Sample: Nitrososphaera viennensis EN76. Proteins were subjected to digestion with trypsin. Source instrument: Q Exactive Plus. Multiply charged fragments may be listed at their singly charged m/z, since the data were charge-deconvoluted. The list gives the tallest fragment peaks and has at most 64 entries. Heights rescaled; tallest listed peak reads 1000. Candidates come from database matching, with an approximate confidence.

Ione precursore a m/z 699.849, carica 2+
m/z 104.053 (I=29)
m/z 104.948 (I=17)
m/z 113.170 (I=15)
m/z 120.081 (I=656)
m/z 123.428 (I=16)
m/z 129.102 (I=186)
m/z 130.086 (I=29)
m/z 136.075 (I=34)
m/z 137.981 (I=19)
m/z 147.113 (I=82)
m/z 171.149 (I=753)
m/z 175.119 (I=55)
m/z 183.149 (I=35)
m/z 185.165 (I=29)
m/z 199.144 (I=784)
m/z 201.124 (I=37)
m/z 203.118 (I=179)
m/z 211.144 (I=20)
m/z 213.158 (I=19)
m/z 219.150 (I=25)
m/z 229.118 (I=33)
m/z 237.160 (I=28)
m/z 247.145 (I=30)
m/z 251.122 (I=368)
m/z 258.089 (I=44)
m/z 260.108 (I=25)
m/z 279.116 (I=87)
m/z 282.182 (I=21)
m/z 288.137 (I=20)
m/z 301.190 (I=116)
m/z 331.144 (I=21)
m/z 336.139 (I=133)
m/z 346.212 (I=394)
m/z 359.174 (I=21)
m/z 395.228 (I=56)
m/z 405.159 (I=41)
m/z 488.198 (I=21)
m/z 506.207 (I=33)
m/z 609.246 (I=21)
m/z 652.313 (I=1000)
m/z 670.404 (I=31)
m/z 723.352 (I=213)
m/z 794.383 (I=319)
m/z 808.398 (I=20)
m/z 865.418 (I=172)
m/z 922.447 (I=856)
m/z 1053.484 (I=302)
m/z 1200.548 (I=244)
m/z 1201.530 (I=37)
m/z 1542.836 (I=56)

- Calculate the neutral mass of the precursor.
  1397.683 Da, i.e. (m/z − 1.00728) × 2.

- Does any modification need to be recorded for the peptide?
  Yes, it is modified: carbamidomethylation on C10.

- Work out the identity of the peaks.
  147.11 -> y1 +K | 395.23 -> y3 +FT | 652.31 -> y5 +PC(+57.02) | 723.35 -> y6 +A | 794.38 -> y7 +A | 865.42 -> y8 +A | 922.45 -> y9 +G | 1053.48 -> y10 +M | 1200.55 -> y11 +F | 199.14 -> b2 +VV | 346.21 -> b3 +F | 129.10 -> y1-18 | 130.09 -> y1-17 | 171.15 -> a2 | 219.15 -> internal VF-28 | 247.15 -> internal VF | 251.12 -> internal FM-28 | 258.09 -> internal PC(+57.02) | 260.11 -> internal MGA | 279.12 -> internal FM | 331.14 -> internal MGAA | 336.14 -> internal FMG | 405.16 -> internal PC(+57.02)F | 506.21 -> internal PC(+57.02)FT | 104.05 -> immonium M | 120.08 -> immonium F

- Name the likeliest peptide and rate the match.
  VVFMGAAAPC(+57.02)FTK
Estimated confidence: firm
Also possible: none close

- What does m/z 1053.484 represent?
  The identity of the m/z 1053.484 peak is y10: the last 10 residues (MGAAAPCFTK), charge 1+.

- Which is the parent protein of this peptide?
  Alpha/beta hydrolase fold protein (yisY, A0A060HN94), residues 119 to 131.